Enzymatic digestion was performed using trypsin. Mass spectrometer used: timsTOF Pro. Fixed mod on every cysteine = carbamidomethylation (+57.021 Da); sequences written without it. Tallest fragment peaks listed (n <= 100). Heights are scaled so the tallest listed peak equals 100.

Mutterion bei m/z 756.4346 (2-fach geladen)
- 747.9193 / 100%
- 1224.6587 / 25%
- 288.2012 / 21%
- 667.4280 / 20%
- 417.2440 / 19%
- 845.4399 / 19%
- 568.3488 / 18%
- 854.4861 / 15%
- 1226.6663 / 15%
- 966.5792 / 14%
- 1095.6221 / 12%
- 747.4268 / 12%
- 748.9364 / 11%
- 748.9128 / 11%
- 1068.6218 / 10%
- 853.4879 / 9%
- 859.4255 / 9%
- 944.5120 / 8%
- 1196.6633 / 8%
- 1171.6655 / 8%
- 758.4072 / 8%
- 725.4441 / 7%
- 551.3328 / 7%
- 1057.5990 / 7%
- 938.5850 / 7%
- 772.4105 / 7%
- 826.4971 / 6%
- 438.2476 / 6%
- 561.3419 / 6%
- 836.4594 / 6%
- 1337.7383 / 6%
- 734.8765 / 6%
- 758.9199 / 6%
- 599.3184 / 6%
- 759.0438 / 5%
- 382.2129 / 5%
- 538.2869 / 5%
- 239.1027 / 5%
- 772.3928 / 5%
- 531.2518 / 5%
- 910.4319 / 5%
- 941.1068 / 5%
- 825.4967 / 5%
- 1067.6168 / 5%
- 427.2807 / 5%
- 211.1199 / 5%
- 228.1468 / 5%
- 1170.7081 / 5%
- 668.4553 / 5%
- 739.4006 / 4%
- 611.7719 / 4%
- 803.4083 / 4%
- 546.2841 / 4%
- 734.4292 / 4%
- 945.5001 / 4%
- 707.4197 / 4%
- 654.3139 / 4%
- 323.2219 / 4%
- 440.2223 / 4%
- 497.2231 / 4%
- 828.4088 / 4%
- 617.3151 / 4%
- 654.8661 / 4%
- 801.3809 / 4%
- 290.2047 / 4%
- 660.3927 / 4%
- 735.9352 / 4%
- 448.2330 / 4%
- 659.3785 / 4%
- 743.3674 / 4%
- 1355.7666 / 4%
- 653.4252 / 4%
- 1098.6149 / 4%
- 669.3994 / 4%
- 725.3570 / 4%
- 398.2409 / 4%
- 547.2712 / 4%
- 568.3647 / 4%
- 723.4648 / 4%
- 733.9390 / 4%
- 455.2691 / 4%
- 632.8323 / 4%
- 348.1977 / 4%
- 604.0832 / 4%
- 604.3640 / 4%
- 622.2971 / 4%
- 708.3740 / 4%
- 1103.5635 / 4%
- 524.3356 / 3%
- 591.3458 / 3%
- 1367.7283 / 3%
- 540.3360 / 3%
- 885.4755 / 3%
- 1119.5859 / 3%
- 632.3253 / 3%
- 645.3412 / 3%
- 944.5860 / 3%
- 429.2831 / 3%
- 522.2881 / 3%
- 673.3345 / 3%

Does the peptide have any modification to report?
No reportable modification.

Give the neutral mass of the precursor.
Using (m/z − 1.00728) × 2, the mass is 1510.855 Da.

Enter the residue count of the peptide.
The peptide has 13 residues.

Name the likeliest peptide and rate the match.
RANLIVGEIEELR
Probability correct: 0.99

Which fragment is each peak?
288.2012 -> y2, 417.2440 -> y3, 546.2841 -> y4, 659.3785 -> y5, 845.4399 -> y7, 944.5120 -> y8, 1057.5990 -> y9, 1355.7666 -> y12, 228.1468 -> b2, 455.2691 -> b4, 568.3488 -> b5, 667.4280 -> b6, 853.4879 -> b8, 966.5792 -> b9, 1095.6221 -> b10, 1224.6587 -> b11, 1337.7383 -> b12, 828.4088 -> y7-NH3, 211.1199 -> b2-NH3, 438.2476 -> b4-NH3, 551.3328 -> b5-NH3, 707.4197 -> b7-NH3, 836.4594 -> b8-NH3, 427.2807 -> a4, 825.4967 -> a8, 938.5850 -> a9, 1196.6633 -> a11, 747.4268 -> precursor-H2O++, 747.9193 -> precursor-NH3++

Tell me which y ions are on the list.
y2, y3, y4, y5, y7, y8, y9 and y12.

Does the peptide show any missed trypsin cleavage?
Count: 1. Location: after R1.

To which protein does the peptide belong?
Myosin heavy chain (EDS130_LOCUS11407, A0A814BX04, Adineta ricciae), residues 1678 to 1690 (not unique: other genes encoding it, 2).

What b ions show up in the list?
b2, b4, b5, b6, b8, b9, b10, b11 and b12.